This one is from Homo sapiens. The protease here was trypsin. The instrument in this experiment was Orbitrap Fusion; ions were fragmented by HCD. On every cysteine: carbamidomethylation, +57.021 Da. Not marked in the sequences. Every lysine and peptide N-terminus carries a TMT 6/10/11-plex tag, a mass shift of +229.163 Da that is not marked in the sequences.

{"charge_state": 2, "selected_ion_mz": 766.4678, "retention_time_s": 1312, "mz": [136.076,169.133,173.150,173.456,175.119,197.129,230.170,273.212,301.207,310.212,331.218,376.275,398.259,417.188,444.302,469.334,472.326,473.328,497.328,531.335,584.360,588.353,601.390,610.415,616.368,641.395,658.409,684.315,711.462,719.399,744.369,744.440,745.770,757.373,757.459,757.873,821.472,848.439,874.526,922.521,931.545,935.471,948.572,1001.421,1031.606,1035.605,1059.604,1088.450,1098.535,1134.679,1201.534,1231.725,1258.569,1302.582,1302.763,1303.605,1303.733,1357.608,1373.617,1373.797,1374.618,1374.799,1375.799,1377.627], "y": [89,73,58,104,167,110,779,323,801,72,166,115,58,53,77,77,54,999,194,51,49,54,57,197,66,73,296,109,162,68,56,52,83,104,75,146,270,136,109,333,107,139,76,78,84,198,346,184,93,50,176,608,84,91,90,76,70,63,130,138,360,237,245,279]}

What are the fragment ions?
Imm-Y 136.076; internal PV-CO 169.133; internal PV 197.129; cleaved tag 230.170; a1 273.212; b1 301.207; internal PVL 310.212; y1 376.275; b2 398.259; a3 469.334; y2 473.328; b3 497.328; y3-NH3 584.360; y3 601.390; b4 610.415; y9++ 616.368; y4 658.409; b5 711.462; precursor-H2O++ 757.459; y5 821.472; b6 874.526; y6 922.521; b7 931.545; a8 1031.606; y7 1035.605; b8 1059.604; y8 1134.679; y9 1231.725

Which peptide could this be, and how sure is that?
APVLTYGQPK
Chance of being right: 0.99
Looks chimeric with: TLSGMESYCVR, 2+, precursor 766.38. Ions: y1 175.119; b2 444.302; b3 531.335; b4 588.353; y5 684.315; b5 719.399; b6 848.439; b7 935.471; y8 1001.421; y9 1088.450; b8 1098.535; y10 1201.534; b9 1258.569